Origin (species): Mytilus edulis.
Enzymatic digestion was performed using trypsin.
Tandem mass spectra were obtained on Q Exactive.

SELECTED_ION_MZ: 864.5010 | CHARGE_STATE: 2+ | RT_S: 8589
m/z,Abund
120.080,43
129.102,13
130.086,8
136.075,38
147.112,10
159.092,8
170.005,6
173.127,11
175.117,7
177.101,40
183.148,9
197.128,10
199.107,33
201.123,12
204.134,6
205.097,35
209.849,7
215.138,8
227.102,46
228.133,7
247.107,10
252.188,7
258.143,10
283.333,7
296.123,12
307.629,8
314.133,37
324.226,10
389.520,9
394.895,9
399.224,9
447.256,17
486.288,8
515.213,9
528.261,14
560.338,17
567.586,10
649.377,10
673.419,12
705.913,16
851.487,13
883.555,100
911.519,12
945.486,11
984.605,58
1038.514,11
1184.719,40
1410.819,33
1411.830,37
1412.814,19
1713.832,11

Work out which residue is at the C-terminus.
Lysine (K).

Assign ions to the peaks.
147.11 = y1 +K, 447.26 = y4 +ATQ, 560.34 = y5 +L, 673.42 = y6 +L, 883.56 = y8 +PL, 984.61 = y9 +T, 1184.72 = y11 +SL, 1410.82 = y13 +PE, 705.91 = y13²⁺, 205.10 = b2 +GF, 129.10 = y1-H2O, 130.09 = y1-NH3, 258.14 = y2-NH3, 177.10 = a2, 173.13 = internal SL-CO, 197.13 = internal LT-H2O, 199.11 = internal TP, 201.12 = internal SL, 215.14 = internal LT, 227.10 = internal PE, 296.12 = internal PES-H2O, 314.13 = internal PES, 324.23 = internal PLL, 399.22 = internal SLTP, 528.26 = internal PESLT, 120.08 = imm F, 1411.83 = y13 iso1

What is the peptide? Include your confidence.
GFLPESLTPLLLATQK (confidence 0.99)

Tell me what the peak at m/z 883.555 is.
m/z 883.555, ion y8, the last 8 residues (PLLLATQK), charge 1+.

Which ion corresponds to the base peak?
m/z 883.555: y8, the last 8 residues (PLLLATQK), charge 1+.

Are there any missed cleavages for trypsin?
No site was missed.